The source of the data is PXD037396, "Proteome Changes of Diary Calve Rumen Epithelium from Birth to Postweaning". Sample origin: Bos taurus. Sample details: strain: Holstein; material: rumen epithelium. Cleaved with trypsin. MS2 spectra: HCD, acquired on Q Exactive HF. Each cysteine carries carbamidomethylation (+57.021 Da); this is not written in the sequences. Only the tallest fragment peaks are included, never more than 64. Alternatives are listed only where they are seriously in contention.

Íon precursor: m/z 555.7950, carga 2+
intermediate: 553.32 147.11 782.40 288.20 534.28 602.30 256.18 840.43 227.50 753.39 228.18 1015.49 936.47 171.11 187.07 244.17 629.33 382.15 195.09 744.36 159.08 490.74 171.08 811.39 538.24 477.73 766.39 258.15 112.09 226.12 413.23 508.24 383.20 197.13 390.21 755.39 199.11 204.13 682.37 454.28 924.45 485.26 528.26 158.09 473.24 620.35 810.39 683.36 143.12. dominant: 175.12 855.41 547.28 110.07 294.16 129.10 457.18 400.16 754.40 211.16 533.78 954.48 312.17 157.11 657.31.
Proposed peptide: RVPTPCAPGR
Estimated probability: 0.99
Formula: C46H79N17O13S
Calculated mass: 1109.5764 Da
Share of listed intensity explained: 37%
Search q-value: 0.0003
Protein: Latent-transforming growth factor beta-binding protein 4 (LTBP4, G3MZT8)
Protein positions: 591-600
Measured neutral mass: 1109.575 Da
Order taken from the database: P3-T4, P5-A7, P8-G9
What each peak is: 112.09 = imm(R-NH3) | 157.11 = y(1)-H2O | 158.09 = y(1)-NH3 | 175.12 = y(1) | 226.12 = internal-APG | 228.18 = a(2) | 256.18 = b(2) | 312.17 = y(3)-NH3 | 383.20 = y(4)-NH3 | 454.28 = b(4) | 547.28 = precursor-NH3++ | 657.31 = y(6) | 754.40 = a(7) | 782.40 = b(7) | 855.41 = y(8) | 936.47 = b(9) | 954.48 = y(9)